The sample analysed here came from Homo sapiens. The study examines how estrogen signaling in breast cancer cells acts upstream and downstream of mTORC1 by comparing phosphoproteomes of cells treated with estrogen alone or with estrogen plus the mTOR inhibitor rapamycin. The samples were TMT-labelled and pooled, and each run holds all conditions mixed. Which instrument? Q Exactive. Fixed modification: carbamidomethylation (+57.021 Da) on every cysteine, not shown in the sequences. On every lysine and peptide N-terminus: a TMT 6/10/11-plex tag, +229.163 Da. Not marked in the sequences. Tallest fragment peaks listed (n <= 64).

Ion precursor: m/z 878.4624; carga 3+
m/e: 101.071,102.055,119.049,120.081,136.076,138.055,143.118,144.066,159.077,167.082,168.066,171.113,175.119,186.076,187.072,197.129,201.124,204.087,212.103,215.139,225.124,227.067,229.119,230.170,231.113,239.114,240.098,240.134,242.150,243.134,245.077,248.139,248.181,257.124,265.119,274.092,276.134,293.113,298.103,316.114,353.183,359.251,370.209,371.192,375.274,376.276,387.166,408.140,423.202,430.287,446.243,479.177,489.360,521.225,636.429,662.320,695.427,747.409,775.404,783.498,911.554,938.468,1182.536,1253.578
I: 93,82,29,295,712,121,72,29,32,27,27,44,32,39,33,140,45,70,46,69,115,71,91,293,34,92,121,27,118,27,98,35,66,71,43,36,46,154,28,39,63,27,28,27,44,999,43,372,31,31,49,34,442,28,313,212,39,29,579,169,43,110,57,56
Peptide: TDSEIYEDAVELQQFFIK
P(correct): 99%
Precursor mass error: -0.9 ppm
Share of listed intensity explained: 85%
Protein's organism: Homo sapiens
Measured neutral mass: 2632.365 Da
Peak labels: 376.276 y1 | 489.360 y2 | 636.429 y3 | 783.498 y4 | 911.554 y5 | 446.243 b2 | 662.320 b4 | 775.404 b5 | 938.468 b6 | 1182.536 b8 | 1253.578 b9 | 359.251 y1-NH3 | 747.409 a5 | 143.118 AV-CO internal | 159.077 DA-CO internal | 171.113 AV internal | 187.072 DA internal | 201.124 VE-CO internal | 215.139 EI-CO internal | 225.124 EI-H2O internal | 227.067 ED-H2O internal | 229.119 VE internal | 242.150 LQ internal | 243.134 EI internal | 245.077 ED internal | 248.139 QF-CO internal | 257.124 QQ internal | 265.119 YE-CO internal | 276.134 QF internal | 293.113 YE internal | 298.103 EDA-H2O internal | 316.114 EDA internal | 353.183 ELQ-H2O internal | 370.209 LQQ internal | 371.192 ELQ internal | 408.140 YED internal | 423.202 QFF internal | 479.177 YEDA internal | 521.225 IYED internal | 101.071 Imm-Q | 102.055 Imm-E | 120.081 Imm-F | 136.076 Imm-Y | 230.170 tag ion